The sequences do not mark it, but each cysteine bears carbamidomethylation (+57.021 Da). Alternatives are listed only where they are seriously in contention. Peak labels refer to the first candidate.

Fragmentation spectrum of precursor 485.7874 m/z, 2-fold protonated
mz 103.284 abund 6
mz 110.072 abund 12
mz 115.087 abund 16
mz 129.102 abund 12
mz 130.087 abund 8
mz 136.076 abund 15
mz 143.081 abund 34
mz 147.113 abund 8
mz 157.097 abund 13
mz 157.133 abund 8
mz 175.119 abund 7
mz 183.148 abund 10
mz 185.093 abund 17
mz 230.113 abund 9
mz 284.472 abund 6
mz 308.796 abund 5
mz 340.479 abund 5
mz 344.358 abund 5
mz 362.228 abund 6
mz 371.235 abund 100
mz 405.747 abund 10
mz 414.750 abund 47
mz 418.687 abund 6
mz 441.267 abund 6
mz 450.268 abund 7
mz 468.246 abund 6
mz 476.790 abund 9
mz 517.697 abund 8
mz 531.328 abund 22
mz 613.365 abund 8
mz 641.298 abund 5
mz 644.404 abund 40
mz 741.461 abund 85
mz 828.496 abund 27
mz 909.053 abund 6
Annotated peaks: 147.113 y1, 531.328 y4, 644.404 y5, 741.461 y6, 371.235 y6(2+), 828.496 y7, 414.750 y7(2+), 450.268 y8(2+), 143.081 b2, 230.113 b3, 129.102 y1-H2O, 130.087 y1-NH3, 362.228 y6-H2O(2+), 405.747 y7-H2O(2+), 441.267 y8-H2O(2+), 115.087 a2, 476.790 parent-H2O(2+), 157.097 internal SP-CO, 185.093 internal SP
Top candidate: AASPIERVK, 99%
Calculated monoisotopic mass: 969.5607 Da; Mass error: -0.5 ppm; Share of listed intensity explained: 80%; Backbone bonds with an ion: 6 of 8; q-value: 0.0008; Measured neutral mass: 969.560 Da; Order taken from the database: E6-V8

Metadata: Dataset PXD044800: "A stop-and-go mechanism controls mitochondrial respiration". The sample originates from Saccharomyces cerevisiae. Experimental condition: material: mitochondria. Digest: trypsin. Data acquired on Orbitrap Exploris 480.